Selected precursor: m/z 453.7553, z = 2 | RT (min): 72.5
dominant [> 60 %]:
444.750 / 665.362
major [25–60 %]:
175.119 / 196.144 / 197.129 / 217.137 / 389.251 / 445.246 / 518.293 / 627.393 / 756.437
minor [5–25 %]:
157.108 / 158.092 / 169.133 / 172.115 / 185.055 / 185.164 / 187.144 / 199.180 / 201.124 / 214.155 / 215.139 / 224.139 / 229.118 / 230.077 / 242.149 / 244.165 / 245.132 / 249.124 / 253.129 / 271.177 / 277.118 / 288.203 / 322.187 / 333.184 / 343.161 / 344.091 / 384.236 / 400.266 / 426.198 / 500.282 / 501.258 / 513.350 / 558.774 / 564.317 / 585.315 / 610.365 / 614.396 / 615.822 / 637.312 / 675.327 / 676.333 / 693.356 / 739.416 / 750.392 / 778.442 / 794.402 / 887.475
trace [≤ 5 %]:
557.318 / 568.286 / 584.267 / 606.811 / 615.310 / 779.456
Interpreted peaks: y1-H2O (157.11) | y1-NH3 (158.09) | y1 (175.12) | int. TI-CO (187.14) | int. TI-H2O (197.13) | a2 (214.16) | int. TI (215.14) | b2-H2O (224.14) | b2 (242.15) | int. FE-CO (249.12) | y2-NH3 (271.18) | int. FE (277.12) | y2 (288.20) | y5²⁺ (333.18) | y3 (389.25) | precursor-H2O²⁺ (444.75) | precursor-NH3²⁺ (445.25) | y4-H2O (500.28) | y4 (518.29) | y5 (665.36) | y6 (778.44)
Plausible peptides: {"QLFETIR": "99%"}
Mass error: -1.1 ppm
Share of listed intensity explained: 50%
Cleavages seen: 6 of 6
Protein: 5,10-methylenetetrahydrofolate reductase (metF, O67422)
Position in protein: 29-35
Stretches of unproven order: none
Further peaks fit a co-eluting peptide: MLDNMENLRPK [z=3] - y2 (244.17) | b2 (245.13) | y3 (400.27) | y4 (513.35) | y5 (627.39) | y6 (756.44) | y7 (887.48)

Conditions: In terms of species, the sample is from Aquifex aeolicus. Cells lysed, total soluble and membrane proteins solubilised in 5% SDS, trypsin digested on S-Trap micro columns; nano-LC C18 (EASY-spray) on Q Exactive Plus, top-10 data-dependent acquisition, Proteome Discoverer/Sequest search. Digestion enzyme: trypsin. The peptide ions were fragmented by HCD.